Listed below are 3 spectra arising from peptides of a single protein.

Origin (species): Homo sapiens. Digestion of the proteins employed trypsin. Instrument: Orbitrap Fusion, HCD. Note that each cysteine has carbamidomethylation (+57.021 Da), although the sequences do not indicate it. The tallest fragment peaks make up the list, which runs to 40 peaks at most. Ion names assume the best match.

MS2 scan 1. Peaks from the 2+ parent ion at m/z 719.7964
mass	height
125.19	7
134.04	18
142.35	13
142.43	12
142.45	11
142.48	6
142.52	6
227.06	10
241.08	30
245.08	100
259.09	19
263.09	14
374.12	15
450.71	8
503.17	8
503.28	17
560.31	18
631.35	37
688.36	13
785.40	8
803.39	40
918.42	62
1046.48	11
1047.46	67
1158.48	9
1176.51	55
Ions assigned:
mz,ion
134.04,y1 +D
263.09,y2 +E
503.28,b6
560.31,b7 +G
631.35,b8 +A
688.36,b9 +G
803.39,b10 +D
918.42,b11 +D
1047.46,b12 +E
1176.51,b13 +E
245.08,y2-H2O
374.12,y3-H2O
450.71,b11-H2O²⁺
1158.48,b13-H2O
241.08,EE-H2O internal
259.09,EE internal
Candidate: K[+4.0251]GQGGAGAGDDEEED, almost certain, 99%

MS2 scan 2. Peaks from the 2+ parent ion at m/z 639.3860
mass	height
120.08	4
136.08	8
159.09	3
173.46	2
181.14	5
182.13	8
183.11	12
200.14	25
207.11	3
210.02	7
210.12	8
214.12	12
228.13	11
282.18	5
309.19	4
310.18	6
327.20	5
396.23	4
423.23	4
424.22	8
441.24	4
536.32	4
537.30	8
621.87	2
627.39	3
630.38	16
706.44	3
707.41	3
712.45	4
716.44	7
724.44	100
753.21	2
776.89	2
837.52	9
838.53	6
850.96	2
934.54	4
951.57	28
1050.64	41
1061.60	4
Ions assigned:
mz,ion
181.14,y1 +R[+6.0201]
627.39,y5
724.44,y6 +P
837.52,y7 +I
951.57,y8 +N
1050.64,y9 +V
228.13,b2 +QV
327.20,b3 +V
441.24,b4 +N
706.44,y6-H2O
707.41,y6-NH3
934.54,y8-NH3
210.12,b2-H2O
309.19,b3-H2O
310.18,b3-NH3
423.23,b4-H2O
424.22,b4-NH3
536.32,b5-H2O
537.30,b5-NH3
200.14,a2
630.38,prec-H2O²⁺
214.12,VN internal
120.08,imm. F
Candidate: QVVNIPSFIVR[+6.0201], almost certain, 99%

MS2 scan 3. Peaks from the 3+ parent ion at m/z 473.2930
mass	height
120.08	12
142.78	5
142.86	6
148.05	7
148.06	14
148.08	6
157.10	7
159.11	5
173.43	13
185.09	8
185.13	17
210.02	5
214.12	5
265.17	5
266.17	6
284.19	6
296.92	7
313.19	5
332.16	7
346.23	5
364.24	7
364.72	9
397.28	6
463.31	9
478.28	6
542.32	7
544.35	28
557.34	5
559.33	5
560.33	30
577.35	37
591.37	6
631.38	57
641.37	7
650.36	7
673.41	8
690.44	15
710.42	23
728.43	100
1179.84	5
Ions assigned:
mz,ion
185.13,y1 +R[+10.0083]
284.19,y2 +V
397.28,y3 +I
544.35,y4 +F
631.38,y5 +S
728.43,y6 +P
364.72,y6²⁺
478.28,y8²⁺ +NI
265.17,b2 +K[+8.0142]Q
364.24,b3 +V
463.31,b4 +V
577.35,b5 +N
690.44,b6 +I
710.42,y6-H2O
346.23,b3-H2O
560.33,b5-NH3
673.41,b6-NH3
559.33,b10-NH3²⁺
157.10,PS-CO internal
185.09,PS internal
214.12,VN internal
313.19,VVN internal
332.16,PSF internal
120.08,imm. F
Candidate: K[+8.0142]QVVNIPSFIVR[+10.0083], almost certain, 99%

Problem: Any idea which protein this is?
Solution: Small ribosomal subunit protein uS4 (RPS9, P46781).

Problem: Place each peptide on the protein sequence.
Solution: KQVVNIPSFIVR (139-150), QVVNIPSFIVR (140-150), KGQGGAGAGDDEEED (180-194).

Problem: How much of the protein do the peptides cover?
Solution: They account for 27 of the protein's 194 residues (14%).